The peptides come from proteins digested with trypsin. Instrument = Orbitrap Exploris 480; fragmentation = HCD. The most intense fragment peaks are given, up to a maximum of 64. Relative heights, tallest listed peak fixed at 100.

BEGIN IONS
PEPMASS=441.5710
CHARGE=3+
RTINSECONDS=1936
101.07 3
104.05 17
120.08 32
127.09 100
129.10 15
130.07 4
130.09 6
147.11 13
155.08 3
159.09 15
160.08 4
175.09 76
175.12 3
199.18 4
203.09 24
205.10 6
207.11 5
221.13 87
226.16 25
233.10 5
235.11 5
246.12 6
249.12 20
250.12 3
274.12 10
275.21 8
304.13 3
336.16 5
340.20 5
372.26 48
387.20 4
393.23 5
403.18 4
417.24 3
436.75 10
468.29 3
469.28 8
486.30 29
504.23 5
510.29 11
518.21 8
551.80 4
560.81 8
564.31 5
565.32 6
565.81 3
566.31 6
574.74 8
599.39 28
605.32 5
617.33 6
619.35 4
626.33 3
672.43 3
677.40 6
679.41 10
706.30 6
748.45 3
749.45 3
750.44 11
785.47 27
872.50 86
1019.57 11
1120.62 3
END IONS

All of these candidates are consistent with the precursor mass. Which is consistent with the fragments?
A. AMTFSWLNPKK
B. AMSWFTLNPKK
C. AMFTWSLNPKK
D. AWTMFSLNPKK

AMTFSWLNPKK, listed as A. b and y ions with a match: 16 for A, 9 for B, 11 for C and 7 for D.

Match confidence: confident, 99%
Assigned peaks:
Imm-M	104.05
Imm-F	120.08
y1-H2O	129.10
y1-NH3	130.09
y1	147.11
Imm-W	159.09
a2	175.09
b2	203.09
MT-CO internal	205.10
FS-CO internal	207.11
TF-CO internal	221.13
PK internal	226.16
MT internal	233.10
FS internal	235.11
SW-CO internal	246.12
TF internal	249.12
SW internal	274.12
y2	275.21
b3	304.13
TFS internal	336.16
NPK internal	340.20
y3	372.26
SWL internal	387.20
y6²⁺	393.23
y7²⁺	436.75
y4-NH3	469.28
y4	486.30
y8²⁺	510.29
y9-H2O²⁺	551.80
y9²⁺	560.81
y5	599.39
y10-H2O²⁺	617.33
y10²⁺	626.33
b6-H2O	706.30
y6	785.47
y7	872.50
y8	1019.57
y9	1120.62